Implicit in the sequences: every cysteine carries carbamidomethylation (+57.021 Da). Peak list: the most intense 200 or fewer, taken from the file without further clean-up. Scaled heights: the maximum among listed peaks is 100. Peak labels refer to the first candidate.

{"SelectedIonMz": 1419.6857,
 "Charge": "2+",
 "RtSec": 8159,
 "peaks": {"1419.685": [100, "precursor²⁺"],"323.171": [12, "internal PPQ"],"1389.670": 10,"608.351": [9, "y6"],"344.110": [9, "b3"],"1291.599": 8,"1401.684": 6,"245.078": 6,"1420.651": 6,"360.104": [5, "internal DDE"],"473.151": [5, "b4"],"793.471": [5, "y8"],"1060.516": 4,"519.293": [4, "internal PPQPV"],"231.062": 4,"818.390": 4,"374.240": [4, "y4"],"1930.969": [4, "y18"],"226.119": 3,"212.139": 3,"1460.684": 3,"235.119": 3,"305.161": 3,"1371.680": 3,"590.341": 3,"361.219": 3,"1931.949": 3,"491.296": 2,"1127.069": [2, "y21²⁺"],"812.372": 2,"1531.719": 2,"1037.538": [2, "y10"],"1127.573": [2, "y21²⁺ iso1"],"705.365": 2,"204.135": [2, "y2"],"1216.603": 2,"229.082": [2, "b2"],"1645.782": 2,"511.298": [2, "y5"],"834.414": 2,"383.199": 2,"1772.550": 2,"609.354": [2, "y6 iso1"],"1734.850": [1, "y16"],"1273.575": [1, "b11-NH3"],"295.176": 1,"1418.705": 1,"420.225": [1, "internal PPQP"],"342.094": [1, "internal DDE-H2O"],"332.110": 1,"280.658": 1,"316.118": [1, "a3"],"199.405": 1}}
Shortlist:
1) (ac)-ADDELPPQPVWEGPLDEDGKPHGLGK: probable
Modifications: acetylation on the N-terminus
Molecular formula: C126H188N32O43
Precursor mass error: +2.1 ppm
Matched intensity: 65%
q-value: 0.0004
From protein: Radial spoke protein 10 (RSP10, Q27YU4)
Protein positions: 2-27
Precursor neutral mass: 2837.357 Da

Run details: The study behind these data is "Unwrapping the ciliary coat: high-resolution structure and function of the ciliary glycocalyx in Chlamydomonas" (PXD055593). Taxon: Chlamydomonas reinhardtii. Experimental condition: strain: M32; genotype: wild type; material: isolated cilia. Cleavage enzyme: trypsin. Mass spectrometer Q Exactive HF, fragmentation HCD.